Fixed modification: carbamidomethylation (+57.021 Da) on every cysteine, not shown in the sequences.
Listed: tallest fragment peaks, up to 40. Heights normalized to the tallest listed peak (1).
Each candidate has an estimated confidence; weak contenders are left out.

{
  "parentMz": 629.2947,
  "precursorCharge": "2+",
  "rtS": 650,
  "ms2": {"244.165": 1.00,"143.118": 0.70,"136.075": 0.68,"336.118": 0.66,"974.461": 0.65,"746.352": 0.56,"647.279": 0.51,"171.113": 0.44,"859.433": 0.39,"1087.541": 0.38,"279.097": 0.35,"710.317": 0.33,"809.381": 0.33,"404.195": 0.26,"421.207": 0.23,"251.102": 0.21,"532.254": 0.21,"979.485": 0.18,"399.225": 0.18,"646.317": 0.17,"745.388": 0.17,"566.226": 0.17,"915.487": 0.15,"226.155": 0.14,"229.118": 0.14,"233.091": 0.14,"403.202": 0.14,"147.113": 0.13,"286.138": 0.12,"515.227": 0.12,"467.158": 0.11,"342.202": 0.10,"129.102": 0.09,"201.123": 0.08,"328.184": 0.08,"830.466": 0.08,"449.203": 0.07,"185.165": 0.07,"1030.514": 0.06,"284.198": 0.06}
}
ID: YDGLVGM[Oxidation]FDPK 99%
Mods: oxidation on M7 | Elemental formula: C57H84N12O18S | Calculated monoisotopic mass: 1256.5747 Da | Share of listed intensity explained: 49% | Bonds covered: 6 of 10 | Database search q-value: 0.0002 | Measured neutral mass: 1256.575 Da | Order not fixed by the main ion series: Y1-D2, G6-D9
Annotation: 244.165 -> y2; 136.075 -> Imm-Y; 336.118 -> b3; 279.097 -> b2; 710.317 -> y6; 809.381 -> y7; 421.207 -> a4; 251.102 -> a2; 979.485 -> y9; 646.317 -> y6-CH4SO; 745.388 -> y7-CH4SO; 915.487 -> y9-CH4SO; 226.155 -> y2-H2O; 147.113 -> y1; 286.138 -> internal-DGL; 467.158 -> internal-GM[Oxidation]FD; 129.102 -> y1-H2O; 449.203 -> b4; 1030.514 -> y10-CH4SO

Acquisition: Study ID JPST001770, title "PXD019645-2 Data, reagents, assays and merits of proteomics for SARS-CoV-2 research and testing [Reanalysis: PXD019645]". Protein digestion was performed with trypsin. For these measurements the instrument was Orbitrap Fusion Lumos.